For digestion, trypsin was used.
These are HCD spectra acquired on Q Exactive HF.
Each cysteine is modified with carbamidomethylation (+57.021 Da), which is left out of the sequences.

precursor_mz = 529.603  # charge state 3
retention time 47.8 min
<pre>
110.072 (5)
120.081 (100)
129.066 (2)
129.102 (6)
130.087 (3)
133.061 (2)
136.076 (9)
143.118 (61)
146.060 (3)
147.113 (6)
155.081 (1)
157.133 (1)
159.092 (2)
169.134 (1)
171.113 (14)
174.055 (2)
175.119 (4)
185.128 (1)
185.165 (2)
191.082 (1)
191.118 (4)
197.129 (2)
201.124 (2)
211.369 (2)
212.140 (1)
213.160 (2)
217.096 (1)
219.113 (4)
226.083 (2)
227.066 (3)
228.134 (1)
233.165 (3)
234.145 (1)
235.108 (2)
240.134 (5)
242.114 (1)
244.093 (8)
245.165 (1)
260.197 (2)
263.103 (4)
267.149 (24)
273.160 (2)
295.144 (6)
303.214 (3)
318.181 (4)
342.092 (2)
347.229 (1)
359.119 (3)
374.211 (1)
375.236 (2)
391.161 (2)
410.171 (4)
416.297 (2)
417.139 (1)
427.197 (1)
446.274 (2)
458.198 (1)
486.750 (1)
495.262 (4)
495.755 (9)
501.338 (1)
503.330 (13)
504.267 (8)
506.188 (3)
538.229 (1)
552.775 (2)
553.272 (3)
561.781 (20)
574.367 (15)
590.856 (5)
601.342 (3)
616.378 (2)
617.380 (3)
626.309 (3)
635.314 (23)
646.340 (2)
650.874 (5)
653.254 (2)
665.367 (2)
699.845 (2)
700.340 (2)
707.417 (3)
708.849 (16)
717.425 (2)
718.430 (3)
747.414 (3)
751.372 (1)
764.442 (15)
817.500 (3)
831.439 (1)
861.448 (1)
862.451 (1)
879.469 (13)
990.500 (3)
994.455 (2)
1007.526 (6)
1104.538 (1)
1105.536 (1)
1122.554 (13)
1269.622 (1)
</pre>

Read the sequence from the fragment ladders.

Since the precursor at m/z 529.603 has charge 3+, its neutral mass is 1585.787 Da.

y ions, from the C-terminus, starting at water plus a proton (19.018):
y1 147.113: +128.095 = K
y2 303.214: +156.101 = R
y3 416.297: +113.083 = L/I
y4 503.330: +87.033 = S
y5 574.367: +71.037 = A
y6 764.442: +190.075 = W(+3.99)
y7 879.469: +115.027 = D
y8 1007.526: +128.057 = Q
y9 1122.554: +115.028 = D
y10 1269.622: +147.068 = F
Subtracting the last y ion from MH+: 317.17 = an unassigned stretch

b ions, from the N-terminus, starting at a proton (1.007):
b2 171.113: +170.106 = a gap, perhaps A + V, or G + L/I
b3 318.181: +147.068 = F

Reading, N- to C-terminus: [170.106 Da]FFDQDW(kyn)ASLRK (unresolved stretches are given as masses). L is written for L/I.

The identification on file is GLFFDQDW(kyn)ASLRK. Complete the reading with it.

170.106: GL, 170.106 by calculation
Its calculated mass is 1585.789 Da, and the precursor gives 1585.787.

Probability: 90%
Ion assignments: 120.081: imm F, 143.118: a2, 267.149: int FF-CO, 635.314: y10++, 561.781: y9++, 708.849: y11++, 574.367: y5, 764.442: y6, 171.113: b2, 503.330: y4, 879.469: y7, 1122.554: y9, 495.755: y8-NH3++, 504.267: y8++, 244.093: int DQ, 295.144: int FF, 1007.526: y8, 129.102: y1-H2O, 147.113: y1, 410.171: int FFD, 263.103: int FD, 495.262: y8-H2O++, 318.181: b3, 359.119: int DQD, 130.087: y1-NH3, 626.309: y10-H2O++, 747.414: y6-NH3, 303.214: y2, 553.272: y9-NH3++, 990.500: y8-NH3, 506.188: int FDQD, 416.297: y3, 391.161: int FDQ, 235.108: int FD-CO, 700.340: y11-NH3++, 159.092: imm W, 552.775: y9-H2O++, 201.124: int SL, 699.845: y11-H2O++, 1105.536: y9-NH3, 1104.538: y9-H2O, 538.229: int FFDQ, 374.211: y6-NH3++, 1269.622: y10